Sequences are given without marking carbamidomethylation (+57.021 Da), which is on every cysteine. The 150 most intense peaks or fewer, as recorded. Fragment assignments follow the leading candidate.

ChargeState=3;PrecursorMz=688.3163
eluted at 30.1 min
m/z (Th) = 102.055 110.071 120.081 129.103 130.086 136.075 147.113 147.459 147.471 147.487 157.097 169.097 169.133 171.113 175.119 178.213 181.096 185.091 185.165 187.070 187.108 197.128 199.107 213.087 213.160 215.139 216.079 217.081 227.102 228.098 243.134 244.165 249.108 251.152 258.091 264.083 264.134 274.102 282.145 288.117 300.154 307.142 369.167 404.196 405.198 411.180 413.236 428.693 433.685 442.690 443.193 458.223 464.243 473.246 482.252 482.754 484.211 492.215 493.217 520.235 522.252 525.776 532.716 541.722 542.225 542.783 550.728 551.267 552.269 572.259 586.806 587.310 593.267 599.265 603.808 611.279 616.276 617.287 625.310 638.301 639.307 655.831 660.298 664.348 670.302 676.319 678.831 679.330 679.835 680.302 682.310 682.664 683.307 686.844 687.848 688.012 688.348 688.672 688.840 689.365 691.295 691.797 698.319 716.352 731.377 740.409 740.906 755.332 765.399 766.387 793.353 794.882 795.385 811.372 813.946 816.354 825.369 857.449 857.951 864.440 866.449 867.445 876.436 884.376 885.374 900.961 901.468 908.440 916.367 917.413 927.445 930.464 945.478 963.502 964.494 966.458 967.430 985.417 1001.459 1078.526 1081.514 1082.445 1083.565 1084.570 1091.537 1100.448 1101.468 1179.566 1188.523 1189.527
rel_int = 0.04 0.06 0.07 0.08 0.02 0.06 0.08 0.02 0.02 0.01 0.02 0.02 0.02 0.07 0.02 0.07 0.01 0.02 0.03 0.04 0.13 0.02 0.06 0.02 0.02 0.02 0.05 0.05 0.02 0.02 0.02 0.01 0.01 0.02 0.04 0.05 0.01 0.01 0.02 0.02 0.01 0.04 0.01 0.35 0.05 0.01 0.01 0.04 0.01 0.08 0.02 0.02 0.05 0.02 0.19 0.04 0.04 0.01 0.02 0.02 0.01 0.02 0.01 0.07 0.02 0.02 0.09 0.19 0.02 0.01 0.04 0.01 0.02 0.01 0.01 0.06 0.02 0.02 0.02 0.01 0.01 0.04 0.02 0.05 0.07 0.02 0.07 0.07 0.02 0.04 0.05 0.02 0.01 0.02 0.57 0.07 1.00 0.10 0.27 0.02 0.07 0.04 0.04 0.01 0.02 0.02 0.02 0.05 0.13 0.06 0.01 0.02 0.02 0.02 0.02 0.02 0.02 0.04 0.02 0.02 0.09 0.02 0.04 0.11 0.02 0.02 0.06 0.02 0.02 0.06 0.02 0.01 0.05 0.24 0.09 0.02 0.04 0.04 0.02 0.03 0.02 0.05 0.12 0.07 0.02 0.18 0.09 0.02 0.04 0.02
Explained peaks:
- y1 +K, 147.113
- y2 +C, 307.142
- y3 +P, 404.196
- y4 +F, 551.267
- y5 +I, 664.348
- y6 +T, 765.399
- y7 +T, 866.449
- y8 +P, 963.502
- y8++, 482.252
- y9 +D, 1078.526
- y10 +T, 1179.566
- b2 +PS, 185.091
- b6, 611.279
- b8 +SG, 755.332
- b9 +E, 884.376
- b9++, 442.690
- b10 +T, 985.417
- b10++, 493.217
- b11 +D, 1100.448
- b11++, 550.728
- y1-H2O, 129.103
- y1-NH3, 130.086
- y8-H2O, 945.478
- y8-H2O++, 473.246
- b6-H2O, 593.267
- b7-H2O, 680.302
- b8-H2O++, 369.167
- b9-H2O++, 433.685
- b10-H2O++, 484.211
- b11-H2O, 1082.445
- b11-H2O++, 541.722
- b14-H2O++, 691.295
- a2, 157.097
- prec-H2O+++, 682.310
- int(PT-CO), 171.113
- int(PT-H2O), 181.096
- int(GE), 187.070
- int(TI-H2O), 197.128
- int(PT), 199.107
- int(DP), 213.087
- int(TI), 215.139
- int(TD), 217.081
- int(PC), 258.091
- int(SGE), 274.102
- int(PTT-H2O), 282.145
- int(GET), 288.117
- int(PTT), 300.154
- int(PTTI), 413.236
- immonium E, 102.055
- immonium H, 110.071
- immonium F, 120.081
- y3 isotope, 405.198
- b9++ isotope, 443.193
- y8++ isotope, 482.754
- b11-H2O++ isotope, 542.225
- y4 isotope, 552.269
- b14-H2O++ isotope, 691.797
- y7 isotope, 867.445
- b9 isotope, 885.374
- y8 isotope, 964.494
- b11 isotope, 1101.468
Top hit: PSHSTTSGETDPTTIFPCK
Confidence: high, 99%
Also possible: none
Modified residues: only the fixed ones
Molecular formula: C87H135N23O33S
Precursor error: -2.1 ppm
Share of listed intensity explained: 45%
Backbone bonds with an ion: 13 of 18
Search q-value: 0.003
Measured neutral mass: 2061.927 Da
Cleavage: one end was not made by the enzyme
Stretches of unproven order: P1-S2, H3-T6, S7-G8

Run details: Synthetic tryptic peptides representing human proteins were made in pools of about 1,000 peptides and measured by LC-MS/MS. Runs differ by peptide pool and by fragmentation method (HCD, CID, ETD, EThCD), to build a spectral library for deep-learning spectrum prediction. Sample conditions: run type: standard; material: synthetic tryptic peptide pool. Precursors were fragmented using HCD; instrument: Orbitrap Fusion ETD. The peptides are synthetic standards.